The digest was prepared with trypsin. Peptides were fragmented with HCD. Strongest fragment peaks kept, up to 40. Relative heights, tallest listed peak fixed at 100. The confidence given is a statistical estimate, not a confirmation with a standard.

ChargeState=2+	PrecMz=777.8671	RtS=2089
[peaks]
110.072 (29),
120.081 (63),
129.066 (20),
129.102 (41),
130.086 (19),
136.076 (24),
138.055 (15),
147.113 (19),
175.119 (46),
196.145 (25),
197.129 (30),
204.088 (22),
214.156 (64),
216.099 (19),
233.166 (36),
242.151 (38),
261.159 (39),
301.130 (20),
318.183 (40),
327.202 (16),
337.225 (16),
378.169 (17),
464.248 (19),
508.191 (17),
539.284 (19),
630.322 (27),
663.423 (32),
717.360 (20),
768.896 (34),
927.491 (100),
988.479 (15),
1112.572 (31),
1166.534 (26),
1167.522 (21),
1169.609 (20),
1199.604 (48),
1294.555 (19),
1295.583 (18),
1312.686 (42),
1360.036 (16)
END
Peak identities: y1 = 147.113 | y9 = 1166.534 | b2 = 261.159 | b3 = 318.183 | b11 = 1294.555 | y1-H2O = 129.102 | y1-NH3 = 130.086 | a2 = 233.166 | int. LGA = 242.151 | H immonium = 110.072 | F immonium = 120.081 | Y immonium = 136.076
Ranking:
* FLGAPTHYDYENK (0.45)
* anything else (0.55)
Measured neutral mass: 1553.720 Da